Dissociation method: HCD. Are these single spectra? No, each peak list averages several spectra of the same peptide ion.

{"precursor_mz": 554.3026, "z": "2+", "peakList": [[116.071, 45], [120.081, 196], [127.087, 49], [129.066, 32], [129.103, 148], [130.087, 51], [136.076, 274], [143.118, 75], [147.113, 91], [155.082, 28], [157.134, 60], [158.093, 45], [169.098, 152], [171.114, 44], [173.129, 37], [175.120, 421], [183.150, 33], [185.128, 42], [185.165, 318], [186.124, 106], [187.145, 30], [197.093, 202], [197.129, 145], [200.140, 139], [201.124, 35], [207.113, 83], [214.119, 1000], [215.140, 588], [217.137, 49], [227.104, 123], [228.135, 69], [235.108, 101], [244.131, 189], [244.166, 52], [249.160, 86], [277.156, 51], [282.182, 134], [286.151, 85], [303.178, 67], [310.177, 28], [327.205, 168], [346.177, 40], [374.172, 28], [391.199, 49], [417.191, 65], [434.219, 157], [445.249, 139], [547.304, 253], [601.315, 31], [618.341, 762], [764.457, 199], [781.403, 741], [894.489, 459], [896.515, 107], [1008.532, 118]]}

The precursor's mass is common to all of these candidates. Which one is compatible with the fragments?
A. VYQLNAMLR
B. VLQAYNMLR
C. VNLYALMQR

Best fit: C
Matched ions (b and y): 4 for A, 2 for B and 10 for C.

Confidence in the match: 99%
Annotated peaks: y1 (175.12), y2 (303.18), y3 (434.22), y4 (547.30), y5 (618.34), y6 (781.40), y7 (894.49), y8 (1008.53), b2 (214.12), b3 (327.21), y1-NH3 (158.09), y2-NH3 (286.15), y3-NH3 (417.19), y5-NH3 (601.32), b2-NH3 (197.09), b3-NH3 (310.18), a2 (186.12), int AL-CO (157.13), int AL (185.13), int NL-CO (200.14), int YA-CO (207.11), int NL (228.14), int YA (235.11), int LY-CO (249.16), int LY (277.16), int NLY (391.20), Y immonium (136.08)